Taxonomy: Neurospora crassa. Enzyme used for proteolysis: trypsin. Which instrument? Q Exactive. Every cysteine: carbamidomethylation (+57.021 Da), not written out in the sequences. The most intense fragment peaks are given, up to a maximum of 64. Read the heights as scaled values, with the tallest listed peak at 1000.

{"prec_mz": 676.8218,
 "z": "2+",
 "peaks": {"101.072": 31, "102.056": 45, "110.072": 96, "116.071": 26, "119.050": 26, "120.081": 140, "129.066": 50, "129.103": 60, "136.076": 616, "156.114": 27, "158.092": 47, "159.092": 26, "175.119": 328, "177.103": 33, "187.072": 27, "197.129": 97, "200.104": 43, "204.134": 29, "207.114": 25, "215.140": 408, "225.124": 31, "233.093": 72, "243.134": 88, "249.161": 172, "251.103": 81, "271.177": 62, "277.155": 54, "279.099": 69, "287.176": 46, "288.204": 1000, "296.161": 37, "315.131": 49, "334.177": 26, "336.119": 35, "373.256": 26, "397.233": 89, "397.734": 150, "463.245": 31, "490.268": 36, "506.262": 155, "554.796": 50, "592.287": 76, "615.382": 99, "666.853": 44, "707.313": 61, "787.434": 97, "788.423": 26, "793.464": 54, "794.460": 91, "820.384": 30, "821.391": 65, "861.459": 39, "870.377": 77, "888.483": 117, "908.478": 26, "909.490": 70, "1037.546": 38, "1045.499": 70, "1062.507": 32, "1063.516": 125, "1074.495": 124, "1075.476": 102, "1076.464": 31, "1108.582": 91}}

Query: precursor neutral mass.
1351.629 Da; that is (m/z − 1.00728) times 2.

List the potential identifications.
- YDGETGDLEVVR 99%

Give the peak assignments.
ion	m/z
Y immonium	136.076
y1	175.119
y8	888.483
y5	615.382
y7	787.434
a2	251.103
b2	279.099
y1-NH3	158.092
E immonium	102.056
b3	336.119
y3	373.256

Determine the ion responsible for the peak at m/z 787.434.
m/z 787.434, ion y7, the last 7 residues (GDLEVVR), charge 1+.

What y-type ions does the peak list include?
y1, y3, y5, y7 and y8.

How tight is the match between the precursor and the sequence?
The m/z calculates to 676.8201, so the error is +2.6 ppm.